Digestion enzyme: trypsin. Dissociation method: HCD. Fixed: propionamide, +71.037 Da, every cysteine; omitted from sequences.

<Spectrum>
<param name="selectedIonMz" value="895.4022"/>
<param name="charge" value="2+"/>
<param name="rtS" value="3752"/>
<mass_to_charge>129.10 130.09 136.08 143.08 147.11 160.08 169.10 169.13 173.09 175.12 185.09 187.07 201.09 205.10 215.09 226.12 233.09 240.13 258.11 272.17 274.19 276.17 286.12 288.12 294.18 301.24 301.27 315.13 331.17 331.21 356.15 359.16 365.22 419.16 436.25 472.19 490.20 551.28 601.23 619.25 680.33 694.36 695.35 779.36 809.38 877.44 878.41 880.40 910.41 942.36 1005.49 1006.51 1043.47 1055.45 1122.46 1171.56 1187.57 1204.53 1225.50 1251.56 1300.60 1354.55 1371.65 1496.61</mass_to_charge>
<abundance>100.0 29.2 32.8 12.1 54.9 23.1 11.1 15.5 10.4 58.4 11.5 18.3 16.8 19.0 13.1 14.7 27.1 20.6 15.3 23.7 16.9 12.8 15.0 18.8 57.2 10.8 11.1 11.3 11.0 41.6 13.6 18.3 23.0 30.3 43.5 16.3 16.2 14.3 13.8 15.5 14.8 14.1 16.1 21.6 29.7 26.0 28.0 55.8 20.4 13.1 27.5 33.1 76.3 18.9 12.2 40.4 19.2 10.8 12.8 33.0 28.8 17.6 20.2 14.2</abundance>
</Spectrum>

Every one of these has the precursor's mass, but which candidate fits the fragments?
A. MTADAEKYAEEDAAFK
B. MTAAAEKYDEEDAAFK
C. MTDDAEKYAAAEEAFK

A

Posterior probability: 99%
Peak identities: y1-H2O at 129.10 | y9 at 1043.47 | y2 at 294.18 | y8 at 880.40 | y1 at 147.11 | y4 at 436.25 | y10 at 1171.56 | Imm-Y at 136.08 | b4 at 419.16 | y7 at 809.38 | y1-NH3 at 130.09 | y11 at 1300.60 | b2 at 233.09 | y3 at 365.22 | y14^2 at 779.36 | b8 at 910.41 | y12 at 1371.65 | a2 at 205.10 | internal-TAD at 288.12 | internal-TADA at 359.16 | internal-AD at 187.07 | b12 at 1354.55 | internal-AE at 201.09 | b5-H2O at 472.19 | b5 at 490.20 | b6 at 619.25 | internal-ADA at 258.11 | b3-H2O at 286.12 | y6 at 680.33 | y5 at 551.28 | b14 at 1496.61 | b6-H2O at 601.23 | b2-H2O at 215.09 | y2-H2O at 276.17 | internal-AA at 143.08 | internal-TA at 173.09